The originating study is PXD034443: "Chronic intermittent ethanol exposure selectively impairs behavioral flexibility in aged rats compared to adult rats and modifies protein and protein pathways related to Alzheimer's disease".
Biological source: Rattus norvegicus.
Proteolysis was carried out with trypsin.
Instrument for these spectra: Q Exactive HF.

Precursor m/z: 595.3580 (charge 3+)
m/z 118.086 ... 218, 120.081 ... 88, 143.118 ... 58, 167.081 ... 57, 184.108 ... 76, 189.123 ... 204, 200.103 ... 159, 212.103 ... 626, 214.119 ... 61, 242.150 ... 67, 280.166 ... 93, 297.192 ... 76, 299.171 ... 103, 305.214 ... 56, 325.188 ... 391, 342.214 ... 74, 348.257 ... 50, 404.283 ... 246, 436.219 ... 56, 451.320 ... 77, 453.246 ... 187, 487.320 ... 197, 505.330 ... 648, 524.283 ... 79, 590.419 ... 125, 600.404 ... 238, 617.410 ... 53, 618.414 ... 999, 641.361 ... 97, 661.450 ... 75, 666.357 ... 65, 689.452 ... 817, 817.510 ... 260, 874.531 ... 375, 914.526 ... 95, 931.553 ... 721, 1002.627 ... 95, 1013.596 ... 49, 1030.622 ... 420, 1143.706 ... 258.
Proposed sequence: (tmtpro)-VTIAQGGVLPNIQAV
Estimated probability: 99%
Other possibilities: none
Elemental formula: C74[13C]7H139N19[15N]2O23
Calculated mass: 1783.0528 Da
Mass error: -0.4 ppm
Intensity explained: 91%
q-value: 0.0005
Observed mass: 1783.052 Da
Residues whose order the peaks leave open: P10-Q13
Peak identities:
| m/z | ion |
|---|---|
| 118.086 | y1 |
| 189.123 | y2 |
| 641.361 | y6 |
| 404.283 | b1 |
| 505.330 | b2 |
| 618.414 | b3 |
| 689.452 | b4 |
| 817.510 | b5 |
| 874.531 | b6 |
| 931.553 | b7 |
| 1030.622 | b8 |
| 1143.706 | b9 |
| 299.171 | y3-H2O |
| 487.320 | b2-H2O |
| 600.404 | b3-H2O |
| 914.526 | b7-NH3 |
| 1013.596 | b8-NH3 |
| 590.419 | a3 |
| 1002.627 | a8 |
| 184.108 | internal-PN-CO |
| 200.103 | internal-AQ |
| 212.103 | internal-PN |
| 214.119 | internal-GGV |
| 242.150 | internal-IQ |
| 325.188 | internal-LPN |
| 453.246 | internal-PNIQ |
| 524.283 | internal-PNIQA |
| 305.214 | cleaved tag |